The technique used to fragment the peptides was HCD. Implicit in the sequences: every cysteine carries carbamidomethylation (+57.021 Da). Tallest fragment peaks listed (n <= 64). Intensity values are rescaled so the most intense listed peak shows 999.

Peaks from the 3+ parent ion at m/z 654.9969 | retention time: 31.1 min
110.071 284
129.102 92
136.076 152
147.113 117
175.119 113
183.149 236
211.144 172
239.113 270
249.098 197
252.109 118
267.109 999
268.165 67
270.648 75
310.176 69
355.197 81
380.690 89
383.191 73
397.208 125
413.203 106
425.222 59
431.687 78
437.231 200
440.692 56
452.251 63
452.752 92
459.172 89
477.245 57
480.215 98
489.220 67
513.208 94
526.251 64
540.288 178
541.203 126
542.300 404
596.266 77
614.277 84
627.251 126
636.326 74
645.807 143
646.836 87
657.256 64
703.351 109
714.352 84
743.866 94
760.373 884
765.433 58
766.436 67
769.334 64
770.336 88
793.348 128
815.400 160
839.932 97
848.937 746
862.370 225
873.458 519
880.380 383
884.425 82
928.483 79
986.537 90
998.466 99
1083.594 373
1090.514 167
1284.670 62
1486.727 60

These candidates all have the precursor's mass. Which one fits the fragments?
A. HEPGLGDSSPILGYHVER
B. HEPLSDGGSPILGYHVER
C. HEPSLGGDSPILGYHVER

The answer is HEPLSDGGSPILGYHVER, option B. Matched b and y ions by option: 18 for A, 22 for B and 18 for C.

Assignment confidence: very strong, 99%
Fragment annotation:
y1	175.119
y4	540.288
y4++	270.648
y5	703.351
y6	760.373
y6++	380.690
y7	873.458
y7++	437.231
y8	986.537
y9	1083.594
y9++	542.300
y12	1284.670
y14	1486.727
y14++	743.866
y16++	848.937
b2	267.109
b4	477.245
b8	793.348
b9	880.380
b9++	440.692
b10++	489.220
b11	1090.514
y16-H2O++	839.932
b2-H2O	249.098
b9-H2O	862.370
b9-H2O++	431.687
b10-H2O++	480.215
a2	239.113
int. PL-CO	183.149
int. PL	211.144
int. GSPI	355.197
int. PLSD	413.203
imm H	110.071
imm Y	136.076